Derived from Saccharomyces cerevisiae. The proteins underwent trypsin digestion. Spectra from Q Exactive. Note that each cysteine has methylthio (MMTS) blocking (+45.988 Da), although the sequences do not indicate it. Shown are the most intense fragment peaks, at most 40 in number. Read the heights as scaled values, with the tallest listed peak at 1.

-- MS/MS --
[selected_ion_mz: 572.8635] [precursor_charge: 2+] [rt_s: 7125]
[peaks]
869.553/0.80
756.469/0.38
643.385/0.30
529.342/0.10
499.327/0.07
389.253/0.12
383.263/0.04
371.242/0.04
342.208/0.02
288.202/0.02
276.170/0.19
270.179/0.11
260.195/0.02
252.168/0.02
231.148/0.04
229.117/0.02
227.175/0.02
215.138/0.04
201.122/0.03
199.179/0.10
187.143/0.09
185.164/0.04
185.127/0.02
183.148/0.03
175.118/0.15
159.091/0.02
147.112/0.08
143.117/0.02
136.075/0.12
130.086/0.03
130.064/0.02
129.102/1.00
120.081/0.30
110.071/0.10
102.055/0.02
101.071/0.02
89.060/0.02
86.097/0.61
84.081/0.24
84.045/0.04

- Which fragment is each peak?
  869.553 → y8+
86.097 → imm. L/I
756.469 → y7+
120.081 → imm. F
643.385 → y6+
84.081 → imm. K-NH3
276.170 → b2+
175.118 → y1+
389.253 → b3+
199.179 → int. LL-CO
529.342 → y5+
499.327 → y9++
371.242 → b3-H2O+
185.127 → int. LA
227.175 → int. LL
288.202 → y2+
342.208 → y3-NH3+

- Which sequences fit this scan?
  FKLLNGLAIR
Estimated probability: 0.99

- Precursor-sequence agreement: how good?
  Error in ppm: -0.3 (calculated m/z 572.8637).